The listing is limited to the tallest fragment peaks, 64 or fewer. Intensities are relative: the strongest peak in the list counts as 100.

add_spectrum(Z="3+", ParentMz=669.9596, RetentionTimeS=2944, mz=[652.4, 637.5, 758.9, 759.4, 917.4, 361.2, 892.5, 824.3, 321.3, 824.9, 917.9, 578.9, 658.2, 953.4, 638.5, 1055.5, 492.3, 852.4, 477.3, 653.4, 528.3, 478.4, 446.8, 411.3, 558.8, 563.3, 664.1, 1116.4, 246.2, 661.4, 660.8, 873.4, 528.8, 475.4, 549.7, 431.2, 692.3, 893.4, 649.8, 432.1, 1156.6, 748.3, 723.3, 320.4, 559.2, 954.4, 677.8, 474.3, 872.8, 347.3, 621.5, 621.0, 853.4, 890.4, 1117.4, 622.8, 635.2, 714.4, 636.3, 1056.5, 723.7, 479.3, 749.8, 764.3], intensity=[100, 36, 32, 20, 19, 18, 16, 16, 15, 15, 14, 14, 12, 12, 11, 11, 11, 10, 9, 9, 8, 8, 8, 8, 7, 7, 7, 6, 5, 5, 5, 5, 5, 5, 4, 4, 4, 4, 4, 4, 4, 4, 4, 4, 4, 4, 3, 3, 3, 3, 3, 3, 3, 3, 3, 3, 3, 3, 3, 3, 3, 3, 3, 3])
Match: [TMTpro]-ESDQGAYTC[Carbamidomethyl]EAMN[Deamidated]AR - 95%
Mods: a TMTpro tag on the N-terminus, carbamidomethylation on C9 and deamidation on N13; Monoisotopic mass: 2006.8634 Da; Precursor mass error: -3.2 ppm; Share of listed intensity explained: 40%; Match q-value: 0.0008; Observed mass: 2006.857 Da; Stretches of unproven order: E1-Q4, G5-A6
Fragment matches: 758.9 is b11++ | 917.4 is b14++ | 361.2 is y3 | 892.5 is b6 | 824.3 is b12++ | 578.9 is b8++ | 953.4 is y8 | 1055.5 is b7 | 492.3 is y4 | 852.4 is y7 | 477.3 is y8++ | 528.3 is b7++ | 558.8 is y9++ | 563.3 is y5 | 1116.4 is y9 | 246.2 is y2 | 692.3 is y6 | 893.4 is b6 13C | 649.8 is b9-H2O++ | 1156.6 is b8 | 954.4 is y8 13C | 853.4 is y7 13C | 1117.4 is y9 13C | 622.8 is y11++ | 714.4 is b10-H2O++ | 1056.5 is b7 13C | 764.3 is b4

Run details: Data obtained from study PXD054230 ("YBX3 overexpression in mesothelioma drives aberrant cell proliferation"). The sample was obtained from Homo sapiens. Experimental condition: material: cultured cells; extract: OOPS interface (RNA-bound proteins); mixed conditions: mesothelioma patient-derived cell lines 7T, 8T, 13T and healthy primary control cells. The protease here was trypsin. MS2 spectra: CID, acquired on Orbitrap Fusion Lumos. Expect fragment mass errors of up to 0.5 m/z.